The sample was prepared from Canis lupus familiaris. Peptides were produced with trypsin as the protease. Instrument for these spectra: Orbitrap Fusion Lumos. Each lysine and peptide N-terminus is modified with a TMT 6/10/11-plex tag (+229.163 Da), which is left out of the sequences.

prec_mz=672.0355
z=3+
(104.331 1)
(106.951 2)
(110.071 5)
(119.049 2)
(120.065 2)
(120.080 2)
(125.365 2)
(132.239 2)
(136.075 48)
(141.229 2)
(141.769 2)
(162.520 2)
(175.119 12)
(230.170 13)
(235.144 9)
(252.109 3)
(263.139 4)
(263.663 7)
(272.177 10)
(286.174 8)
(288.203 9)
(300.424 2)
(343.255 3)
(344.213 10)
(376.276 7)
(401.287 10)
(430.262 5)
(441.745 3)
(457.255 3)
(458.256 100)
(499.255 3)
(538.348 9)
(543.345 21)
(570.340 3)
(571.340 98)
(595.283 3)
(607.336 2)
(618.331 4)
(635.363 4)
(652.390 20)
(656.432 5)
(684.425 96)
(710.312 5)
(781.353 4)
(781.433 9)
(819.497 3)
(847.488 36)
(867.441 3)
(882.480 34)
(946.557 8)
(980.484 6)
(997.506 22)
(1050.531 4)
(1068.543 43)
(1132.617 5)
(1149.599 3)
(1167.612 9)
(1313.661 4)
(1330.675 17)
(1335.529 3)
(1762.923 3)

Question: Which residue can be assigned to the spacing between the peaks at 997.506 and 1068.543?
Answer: The difference is 71.037, which corresponds to alanine (A), residue mass 71.037.

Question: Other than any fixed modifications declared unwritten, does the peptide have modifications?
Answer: No reportable modification.

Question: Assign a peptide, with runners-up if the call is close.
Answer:
* NNIIYVADTENHLIR | 0.99

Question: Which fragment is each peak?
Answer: 110.071: immonium H, 136.075: immonium Y, 175.119: y1, 230.170: cleaved tag, 235.144: int. YV-CO, 252.109: int. NH, 263.139: int. YV, 288.203: y2, 344.213: b1, 401.287: y3, 430.262: a2, 441.745: y7 2+, 458.256: b2, 499.255: y8 2+, 538.348: y4, 543.345: a3, 571.340: b3, 635.363: y5-NH3, 652.390: y5, 656.432: a4, 684.425: b4, 781.433: y6, 819.497: a5, 847.488: b5, 882.480: y7, 946.557: b6, 980.484: y8-NH3, 997.506: y8, 1050.531: y9-H2O, 1068.543: y9, 1132.617: b8, 1149.599: y10-H2O, 1167.612: y10, 1313.661: y11-NH3, 1330.675: y11

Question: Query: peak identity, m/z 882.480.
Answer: Identity of m/z 882.480: y7 - the last 7 residues (TENHLIR), charge 1+.

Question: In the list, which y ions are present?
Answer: y1, y2, y3, y4, y5, y6, y7, y8, y9, y10 and y11.

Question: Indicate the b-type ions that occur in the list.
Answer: b1, b2, b3, b4, b5, b6 and b8.

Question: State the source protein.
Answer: NHL repeat-containing protein 2 (NHLRC2, A0A8C0TGP3), residues 434 to 448.